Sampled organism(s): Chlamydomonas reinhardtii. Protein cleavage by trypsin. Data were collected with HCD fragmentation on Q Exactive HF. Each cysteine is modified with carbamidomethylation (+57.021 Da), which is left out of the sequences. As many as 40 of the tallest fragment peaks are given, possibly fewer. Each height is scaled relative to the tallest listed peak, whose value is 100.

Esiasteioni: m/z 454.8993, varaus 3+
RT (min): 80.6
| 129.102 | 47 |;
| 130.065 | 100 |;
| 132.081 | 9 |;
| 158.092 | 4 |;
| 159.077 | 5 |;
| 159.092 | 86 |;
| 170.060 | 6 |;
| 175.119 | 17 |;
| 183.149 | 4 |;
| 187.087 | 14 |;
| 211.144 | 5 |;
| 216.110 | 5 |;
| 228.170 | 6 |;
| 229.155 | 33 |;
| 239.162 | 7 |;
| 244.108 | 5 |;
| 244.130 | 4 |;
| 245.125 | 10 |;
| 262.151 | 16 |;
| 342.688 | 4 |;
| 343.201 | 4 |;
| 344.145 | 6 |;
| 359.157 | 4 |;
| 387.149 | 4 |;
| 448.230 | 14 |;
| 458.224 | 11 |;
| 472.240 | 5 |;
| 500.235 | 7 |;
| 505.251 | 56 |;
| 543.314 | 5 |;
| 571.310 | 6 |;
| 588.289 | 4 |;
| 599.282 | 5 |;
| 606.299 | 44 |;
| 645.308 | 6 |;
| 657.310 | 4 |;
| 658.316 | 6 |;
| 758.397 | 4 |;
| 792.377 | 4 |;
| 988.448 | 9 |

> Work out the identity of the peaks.
175.119 [y1], 262.151 [y2], 448.230 [y3], 505.251 [y4], 606.299 [y5], 792.377 [y6], 228.170 [b2], 343.201 [b3], 458.224 [b4], 571.310 [b5], 158.092 [y1-NH3], 245.125 [y2-NH3], 588.289 [y5-H2O], 211.144 [b2-NH3], 543.314 [a5], 159.077 [internal TG], 244.108 [internal GW], 244.130 [internal KD], 344.145 [internal DDI], 359.157 [internal KDD], 472.240 [internal KDDI], 159.092 [imm(W)]

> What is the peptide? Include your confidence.
VKDDIWTGWSR, probability 0.99